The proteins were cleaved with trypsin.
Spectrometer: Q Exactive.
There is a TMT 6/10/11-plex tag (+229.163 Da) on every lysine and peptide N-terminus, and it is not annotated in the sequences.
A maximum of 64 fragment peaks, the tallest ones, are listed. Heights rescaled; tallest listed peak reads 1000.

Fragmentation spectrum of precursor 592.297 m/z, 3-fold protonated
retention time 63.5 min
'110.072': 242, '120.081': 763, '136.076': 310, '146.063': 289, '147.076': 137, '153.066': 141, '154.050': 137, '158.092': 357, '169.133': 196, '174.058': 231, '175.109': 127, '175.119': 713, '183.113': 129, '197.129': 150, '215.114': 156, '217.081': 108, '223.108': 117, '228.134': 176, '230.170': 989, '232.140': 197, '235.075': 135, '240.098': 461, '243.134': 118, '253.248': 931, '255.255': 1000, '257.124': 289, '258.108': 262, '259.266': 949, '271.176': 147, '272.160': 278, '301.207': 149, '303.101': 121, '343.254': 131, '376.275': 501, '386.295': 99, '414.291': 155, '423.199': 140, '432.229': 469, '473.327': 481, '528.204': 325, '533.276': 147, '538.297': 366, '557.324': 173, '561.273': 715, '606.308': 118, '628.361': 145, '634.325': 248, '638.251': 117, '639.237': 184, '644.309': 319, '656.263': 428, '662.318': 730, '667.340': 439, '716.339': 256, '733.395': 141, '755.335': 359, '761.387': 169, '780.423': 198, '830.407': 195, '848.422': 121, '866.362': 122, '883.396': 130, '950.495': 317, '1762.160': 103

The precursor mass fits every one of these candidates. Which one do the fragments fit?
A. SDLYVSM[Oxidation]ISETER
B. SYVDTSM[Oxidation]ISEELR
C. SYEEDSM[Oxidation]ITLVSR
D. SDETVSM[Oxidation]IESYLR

D
Compare the matched b and y ions: 2 for A, 1 for B, 1 for C and 9 for D.

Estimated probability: 99%
Ion assignments: imm(Y) (136.076), y1-NH3 (158.092), y1 (175.119), cleaved tag (230.170), y2-NH3 (271.176), b2 (432.229), a3 (533.276), y4 (538.297), b3 (561.273), a4 (634.325), b4-H2O (644.309), b4 (662.318), y5 (667.340), a5 (733.395), b5 (761.387), y6 (780.423), b6-H2O (830.407), b6 (848.422), y8-CH4SO (950.495)